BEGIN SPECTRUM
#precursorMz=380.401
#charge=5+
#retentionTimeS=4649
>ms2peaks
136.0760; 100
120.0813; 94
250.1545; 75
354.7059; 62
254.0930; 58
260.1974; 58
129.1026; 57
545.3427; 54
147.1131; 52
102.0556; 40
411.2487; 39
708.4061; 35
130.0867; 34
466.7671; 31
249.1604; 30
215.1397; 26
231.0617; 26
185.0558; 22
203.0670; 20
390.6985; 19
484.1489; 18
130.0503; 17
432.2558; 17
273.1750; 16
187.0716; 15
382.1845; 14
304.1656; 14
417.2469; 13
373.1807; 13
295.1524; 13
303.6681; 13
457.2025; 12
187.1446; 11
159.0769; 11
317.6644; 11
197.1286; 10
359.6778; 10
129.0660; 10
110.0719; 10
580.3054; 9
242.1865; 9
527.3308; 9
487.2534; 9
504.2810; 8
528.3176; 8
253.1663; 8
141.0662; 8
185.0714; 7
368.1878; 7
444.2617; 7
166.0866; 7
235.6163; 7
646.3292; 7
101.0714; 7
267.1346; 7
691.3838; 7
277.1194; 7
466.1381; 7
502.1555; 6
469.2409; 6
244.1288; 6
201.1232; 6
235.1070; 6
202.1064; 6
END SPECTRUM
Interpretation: KKN(+0.98)DFEQGELYLREK - 0.99
Mods: deamidation on N3 | Theoretical neutral mass: 1896.9581 Da | Explained intensity: 60% | Residues the ladder does not order: N3-D4, G8-E9, R13-E14
Matched peaks: y1 (147.1131) | y3 (432.2558) | y4 (545.3427) | y4++ (273.1750) | y5 (708.4061) | y5++ (354.7059) | y6++ (411.2487) | y8++ (504.2810) | b2++ (129.1026) | b4 (487.2534) | b4++ (244.1288) | b5++ (317.6644) | b6++ (382.1845) | y1-NH3 (130.0867) | y4-H2O (527.3308) | y4-NH3 (528.3176) | y5-NH3 (691.3838) | y7-H2O++ (466.7671) | b4-H2O (469.2409) | b4-NH3++ (235.6163) | b6-H2O++ (373.1807) | int. GE-CO (159.0769) | int. GE (187.0716) | int. N(+0.98)D-CO (203.0670) | int. N(+0.98)D (231.0617) | int. FE (277.1194) | Q immonium (101.0714) | E immonium (102.0556) | F immonium (120.0813) | Y immonium (136.0760)

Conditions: This sample is of Homo sapiens origin. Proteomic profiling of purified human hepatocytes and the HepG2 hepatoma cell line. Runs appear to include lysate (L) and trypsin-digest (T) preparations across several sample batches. The sample: method: Q Exactive, LC-MS/MS. Digest: trypsin. Fragmented by HCD.